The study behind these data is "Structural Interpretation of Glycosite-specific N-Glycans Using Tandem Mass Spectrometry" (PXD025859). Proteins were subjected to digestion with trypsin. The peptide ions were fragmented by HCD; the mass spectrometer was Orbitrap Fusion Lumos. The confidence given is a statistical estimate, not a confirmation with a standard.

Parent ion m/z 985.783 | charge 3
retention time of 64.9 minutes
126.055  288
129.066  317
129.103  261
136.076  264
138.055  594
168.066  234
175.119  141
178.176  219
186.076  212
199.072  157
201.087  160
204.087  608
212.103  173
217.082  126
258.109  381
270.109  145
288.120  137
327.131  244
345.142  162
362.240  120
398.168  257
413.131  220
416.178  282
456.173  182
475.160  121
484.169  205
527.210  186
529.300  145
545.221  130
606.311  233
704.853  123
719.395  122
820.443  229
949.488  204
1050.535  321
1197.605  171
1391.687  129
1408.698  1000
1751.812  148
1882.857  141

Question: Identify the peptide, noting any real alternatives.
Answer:
- GAESAESADAAIMNNDPNFTETIDESKK | almost certain, 99%

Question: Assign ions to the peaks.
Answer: 362.240 (y3) | 606.311 (y5) | 719.395 (y6) | 820.443 (y7) | 949.488 (y8) | 1050.535 (y9) | 1197.605 (y10) | 1408.698 (y12) | 704.853 (y12²⁺) | 1751.812 (y15) | 1882.857 (y16) | 129.066 (b2) | 258.109 (b3) | 345.142 (b4) | 416.178 (b5) | 545.221 (b6) | 129.103 (y1-H2O) | 327.131 (b4-H2O) | 398.168 (b5-H2O) | 527.210 (b6-H2O) | 199.072 (ES-H2O internal) | 201.087 (AE internal) | 212.103 (PN internal) | 217.082 (ES internal) | 270.109 (AES-H2O internal) | 288.120 (AES internal) | 475.160 (MNND internal)